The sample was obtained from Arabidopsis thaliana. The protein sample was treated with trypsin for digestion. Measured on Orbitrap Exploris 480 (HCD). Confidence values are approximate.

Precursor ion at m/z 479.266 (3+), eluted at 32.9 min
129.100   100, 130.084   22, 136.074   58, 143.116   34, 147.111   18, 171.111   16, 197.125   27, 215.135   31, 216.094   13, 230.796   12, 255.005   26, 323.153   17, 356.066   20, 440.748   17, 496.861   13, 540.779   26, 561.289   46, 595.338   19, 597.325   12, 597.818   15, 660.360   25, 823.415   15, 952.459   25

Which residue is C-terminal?
K, that is, lysine.

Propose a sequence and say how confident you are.
ELLKEYVEREK
Conf.: 99%

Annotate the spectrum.
y1-H2O	129.100
imm(Y)	136.074
y4	561.289
a2	215.135
y8^2+	540.779
y7	952.459
y5	660.360
y1-NH3	130.084
b5-H2O	595.338
y1	147.111
y6	823.415
y9^2+	597.325

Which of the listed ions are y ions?
y1, y4, y5, y6, y7, y8 and y9.

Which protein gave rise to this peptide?
Protein THYLAKOID FORMATION 1, chloroplastic (THF1, Q9SKT0), residues 255 to 265.

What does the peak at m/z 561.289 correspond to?
mz=561.289; ion=y4; description=the last 4 residues (EREK), charge 1+